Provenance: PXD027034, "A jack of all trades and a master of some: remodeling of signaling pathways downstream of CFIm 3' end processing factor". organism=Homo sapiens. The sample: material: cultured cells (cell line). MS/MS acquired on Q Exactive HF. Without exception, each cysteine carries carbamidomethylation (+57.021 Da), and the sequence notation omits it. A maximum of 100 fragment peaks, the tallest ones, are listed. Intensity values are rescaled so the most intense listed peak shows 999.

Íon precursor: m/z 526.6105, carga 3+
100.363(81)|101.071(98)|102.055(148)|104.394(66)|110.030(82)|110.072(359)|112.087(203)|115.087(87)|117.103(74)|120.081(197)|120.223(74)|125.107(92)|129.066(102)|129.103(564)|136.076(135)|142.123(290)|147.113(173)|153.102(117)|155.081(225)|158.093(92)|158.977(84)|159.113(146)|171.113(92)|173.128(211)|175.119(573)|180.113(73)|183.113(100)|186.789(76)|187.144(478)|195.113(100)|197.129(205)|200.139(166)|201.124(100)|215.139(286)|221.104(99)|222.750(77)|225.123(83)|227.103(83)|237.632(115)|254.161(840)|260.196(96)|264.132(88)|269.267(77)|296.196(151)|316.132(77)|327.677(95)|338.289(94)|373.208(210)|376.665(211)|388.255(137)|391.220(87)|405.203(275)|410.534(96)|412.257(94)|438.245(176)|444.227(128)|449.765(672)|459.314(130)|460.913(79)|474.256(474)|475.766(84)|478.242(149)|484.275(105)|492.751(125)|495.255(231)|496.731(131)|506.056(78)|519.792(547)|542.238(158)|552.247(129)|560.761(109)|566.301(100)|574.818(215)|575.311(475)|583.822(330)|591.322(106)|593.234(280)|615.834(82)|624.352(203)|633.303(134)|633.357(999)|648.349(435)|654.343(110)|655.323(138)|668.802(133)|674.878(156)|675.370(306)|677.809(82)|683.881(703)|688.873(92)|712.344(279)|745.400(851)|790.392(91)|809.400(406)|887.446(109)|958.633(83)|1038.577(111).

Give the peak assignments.
175.119 = y1+ +R, 459.314 = y3+ +KR, 449.765 = y7++, 215.139 = b2+ +IT, 158.093 = y1-NH3+, 484.275 = y8-H3PO4++, 1038.577 = y9-H3PO4+, 519.792 = y9-H3PO4++, 583.822 = y10-H3PO4++, 633.357 = y11-H3PO4++, 683.881 = y12-H3PO4++, 197.129 = b2-H2O+, 296.196 = b3-H2O+, 575.311 = b11-H3PO4++, 187.144 = a2+, 101.071 = immonium Q, 112.087 = immonium R-NH3

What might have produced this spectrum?
ITVQAS[Phospho]PNLDKRR 99%

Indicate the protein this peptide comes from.
Mitogen-activated protein kinase kinase kinase 21 (MAP3K21, Q5TCX8), residues 523 to 535.